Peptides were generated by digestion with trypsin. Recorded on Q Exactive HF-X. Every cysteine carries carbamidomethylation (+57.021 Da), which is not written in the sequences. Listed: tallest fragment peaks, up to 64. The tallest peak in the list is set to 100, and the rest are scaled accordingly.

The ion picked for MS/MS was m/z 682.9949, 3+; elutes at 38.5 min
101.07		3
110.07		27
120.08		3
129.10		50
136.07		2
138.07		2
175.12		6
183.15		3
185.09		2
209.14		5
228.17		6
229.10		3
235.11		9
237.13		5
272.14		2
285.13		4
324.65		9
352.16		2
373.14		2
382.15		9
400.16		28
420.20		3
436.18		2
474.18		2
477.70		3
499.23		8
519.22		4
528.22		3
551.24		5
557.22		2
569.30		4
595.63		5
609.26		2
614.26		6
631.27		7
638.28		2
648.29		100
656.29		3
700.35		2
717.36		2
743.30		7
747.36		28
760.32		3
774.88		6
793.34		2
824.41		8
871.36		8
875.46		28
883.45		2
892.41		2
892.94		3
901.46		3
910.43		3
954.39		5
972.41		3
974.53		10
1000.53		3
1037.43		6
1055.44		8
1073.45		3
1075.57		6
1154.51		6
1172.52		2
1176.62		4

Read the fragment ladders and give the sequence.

Precursor at m/z 682.9949 and 3+, hence neutral mass 2045.963 Da.

Reading the y ions from the C-terminus, with water plus a proton (19.018) as the start:
y1 175.12: +156.10 = R
y3 420.20: +245.08 = possibly M + N
y4 551.24: +131.04 = M
y5 648.29: +97.05 = P
y6 747.36: +99.07 = V
y7 875.46: +128.10 = K
y8 974.53: +99.07 = V
y9 1075.57: +101.04 = T
y10 1176.62: +101.05 = T
From the last y ion up to MH+: 870.35 = an open gap

Series: b; read from: N-terminus; start: a proton (1.007):
b? 400.16: +399.15 = an open gap
b? 499.23: +99.07 = V
b? 614.26: +115.03 = D
b? 743.30: +129.04 = E
b? 871.36: +128.06 = Q
b? 972.41: +101.05 = T
b? 1073.45: +101.04 = T
b? 1172.52: +99.07 = V

These singly charged ions give only part of the sequence: [399.15 Da]VDEQTTVKVPM[245.08 Da]R.

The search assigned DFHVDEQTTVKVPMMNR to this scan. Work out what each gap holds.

399.15 Da is DFH, whose residues add up to 399.154.
245.08 Da is MN, whose residues add up to 245.083.
Total: 2045.966 Da calculated, 2045.963 Da from the precursor.

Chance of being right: 99%
Fragment matches:
ion	m/z
immonium Q	101.07
immonium H	110.07
immonium F	120.08
y1	175.12
int(HV-CO)	209.14
int(VK)	228.17
int(PM)	229.10
a2	235.11
int(HV)	237.13
y2-NH3	272.14
int(FH)	285.13
y5^2	324.65
int(HVD)	352.16
int(DEQ)	373.14
b3-H2O	382.15
b3	400.16
y3	420.20
b7^2	436.18
int(DEQT)	474.18
b8-H2O^2	477.70
b4	499.23
b9-H2O^2	528.22
y4	551.24
y15^3	595.63
b5	614.26
y5-NH3	631.27
y5	648.29
b12^2	700.35
y12^2	717.36
b6	743.30
y6	747.36
y13^2	774.88
y14^2	824.41
b7	871.36
y7	875.46
y15^2	892.94
b8-H2O	954.39
b8	972.41
y8	974.53
b9-H2O	1055.44
b9	1073.45
y9	1075.57
b10-H2O	1154.51
b10	1172.52
y10	1176.62